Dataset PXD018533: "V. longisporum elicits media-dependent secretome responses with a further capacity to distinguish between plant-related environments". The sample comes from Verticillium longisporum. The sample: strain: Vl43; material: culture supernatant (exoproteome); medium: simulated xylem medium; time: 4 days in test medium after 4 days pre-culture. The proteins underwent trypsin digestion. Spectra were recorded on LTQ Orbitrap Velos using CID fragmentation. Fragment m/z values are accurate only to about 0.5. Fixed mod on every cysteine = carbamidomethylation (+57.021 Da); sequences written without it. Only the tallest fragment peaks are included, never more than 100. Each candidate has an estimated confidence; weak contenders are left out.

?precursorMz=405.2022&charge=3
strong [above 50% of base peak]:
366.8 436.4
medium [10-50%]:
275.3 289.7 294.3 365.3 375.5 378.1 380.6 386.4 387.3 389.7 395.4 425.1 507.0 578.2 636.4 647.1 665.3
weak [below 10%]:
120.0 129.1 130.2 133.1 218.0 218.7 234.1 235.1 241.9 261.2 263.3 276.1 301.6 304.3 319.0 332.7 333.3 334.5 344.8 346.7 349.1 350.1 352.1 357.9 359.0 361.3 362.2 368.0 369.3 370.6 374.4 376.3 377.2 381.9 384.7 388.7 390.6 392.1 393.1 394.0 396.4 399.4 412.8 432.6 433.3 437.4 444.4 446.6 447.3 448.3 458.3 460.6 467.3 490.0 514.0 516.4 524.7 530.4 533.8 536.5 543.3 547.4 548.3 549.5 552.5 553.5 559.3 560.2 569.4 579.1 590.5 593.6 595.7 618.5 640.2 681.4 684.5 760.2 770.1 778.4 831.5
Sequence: FDM(+15.99)PASIAAFK
Reliability: very high, 99%
Modified residues: oxidation on M3; Elemental formula: C56H84N12O16S; Theoretical neutral mass: 1212.5849 Da; Share of listed intensity explained: 48%; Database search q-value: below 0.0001; Precursor neutral mass: 1212.585 Da
Assignments: a2 = 235.1, b2 = 263.3, y5++ = 275.3, b5++ = 289.7, y2 = 294.3, b6++ = 333.3, y3 = 365.3, b7-H2O++ = 380.6, b7++ = 389.7, b8++ = 425.1, y4 = 436.4, y4 iso1 = 437.4, b4 = 507.0, y5 = 549.5, b5 = 578.2, b5 iso1 = 579.1, y6 = 636.4, b6 = 665.3, b7 = 778.4